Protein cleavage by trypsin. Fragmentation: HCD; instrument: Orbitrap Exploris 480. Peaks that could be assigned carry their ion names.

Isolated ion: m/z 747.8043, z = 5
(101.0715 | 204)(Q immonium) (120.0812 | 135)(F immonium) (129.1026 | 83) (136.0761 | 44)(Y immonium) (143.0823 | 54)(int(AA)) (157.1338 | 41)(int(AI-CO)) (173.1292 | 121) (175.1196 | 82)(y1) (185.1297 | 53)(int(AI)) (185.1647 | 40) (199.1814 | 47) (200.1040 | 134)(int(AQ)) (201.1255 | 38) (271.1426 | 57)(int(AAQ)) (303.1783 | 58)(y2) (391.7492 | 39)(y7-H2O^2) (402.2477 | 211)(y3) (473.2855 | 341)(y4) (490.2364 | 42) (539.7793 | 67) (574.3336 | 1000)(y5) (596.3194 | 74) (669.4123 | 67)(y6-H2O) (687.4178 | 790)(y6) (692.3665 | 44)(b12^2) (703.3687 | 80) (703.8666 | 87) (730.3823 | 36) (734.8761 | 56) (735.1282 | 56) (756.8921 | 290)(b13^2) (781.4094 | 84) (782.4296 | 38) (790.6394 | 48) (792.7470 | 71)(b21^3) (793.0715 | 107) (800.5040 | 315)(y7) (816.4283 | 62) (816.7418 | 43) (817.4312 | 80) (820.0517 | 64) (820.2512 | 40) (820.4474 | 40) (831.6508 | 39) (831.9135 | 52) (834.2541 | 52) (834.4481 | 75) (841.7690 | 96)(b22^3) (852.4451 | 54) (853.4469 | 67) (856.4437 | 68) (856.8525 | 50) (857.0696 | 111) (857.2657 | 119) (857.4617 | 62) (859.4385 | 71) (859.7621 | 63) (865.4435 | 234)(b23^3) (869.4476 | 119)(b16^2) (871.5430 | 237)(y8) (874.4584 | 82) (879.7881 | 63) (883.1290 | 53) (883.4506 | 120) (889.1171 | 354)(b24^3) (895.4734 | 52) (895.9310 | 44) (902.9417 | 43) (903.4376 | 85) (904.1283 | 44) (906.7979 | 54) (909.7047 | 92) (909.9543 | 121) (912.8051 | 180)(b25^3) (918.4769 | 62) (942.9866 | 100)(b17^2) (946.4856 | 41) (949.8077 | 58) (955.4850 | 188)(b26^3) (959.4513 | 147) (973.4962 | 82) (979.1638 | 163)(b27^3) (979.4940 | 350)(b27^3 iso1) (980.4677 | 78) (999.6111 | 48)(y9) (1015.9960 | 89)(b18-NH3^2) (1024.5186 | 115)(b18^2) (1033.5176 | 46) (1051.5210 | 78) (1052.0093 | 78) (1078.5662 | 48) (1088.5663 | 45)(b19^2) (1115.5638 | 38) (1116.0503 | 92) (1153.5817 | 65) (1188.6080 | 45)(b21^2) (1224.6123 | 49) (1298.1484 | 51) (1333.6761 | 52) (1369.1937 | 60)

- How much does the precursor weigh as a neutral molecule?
  Computed: 3733.985 Da. Method: (m/z − 1.00728) × 5.

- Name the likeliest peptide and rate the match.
  EAIELHKKEFGTEPGAFYKEAFAAAQALLTAVQR - high, 99%

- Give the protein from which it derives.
  High-affinity branched chain amino acid ABC transporter, periplasmic branched chain amino acid-binding protein (DVU_0547, Q72EN0, Nitratidesulfovibrio vulgaris), residues 287 to 320.

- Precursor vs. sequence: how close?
  m/z calculated: 747.7966. Resulting error: +10.2 ppm.